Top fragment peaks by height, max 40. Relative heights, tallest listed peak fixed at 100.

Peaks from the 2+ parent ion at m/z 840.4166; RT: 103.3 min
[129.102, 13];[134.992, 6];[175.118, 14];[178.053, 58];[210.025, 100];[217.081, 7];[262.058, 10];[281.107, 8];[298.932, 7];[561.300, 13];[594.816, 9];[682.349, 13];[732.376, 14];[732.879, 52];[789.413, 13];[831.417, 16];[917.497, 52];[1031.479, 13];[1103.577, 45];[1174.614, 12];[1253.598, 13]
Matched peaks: 175.118: y1; 217.081: b2; 561.300: y5; 732.376: y13(2+); 789.413: y7; 831.417: p-18(2+); 917.497: y8; 1103.577: y9; 1174.614: y10
Candidates:
1. TDTTSAWKDLASLDR: 99%
Mods: none | Formula: C71H114N20O27 | Calculated mass: 1678.8162 Da | Matched intensity: 38% | Bonds covered: 7 of 14 | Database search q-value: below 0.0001 | Source protein: Secreted protein (nspg-10, Q19591) | Residues: 41-55 | Measured neutral mass: 1678.819 Da | Residues whose order the peaks leave open: T1-D2, T3-S5, D9-L10, A11-D14

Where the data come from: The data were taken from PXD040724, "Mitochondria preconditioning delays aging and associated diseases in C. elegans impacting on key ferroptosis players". The analysed material came from Caenorhabditis elegans. Sample conditions: material: whole worms; extract: tryptic digest of worm lysate. Digestion was done with trypsin. The instrument in this experiment was Q Exactive.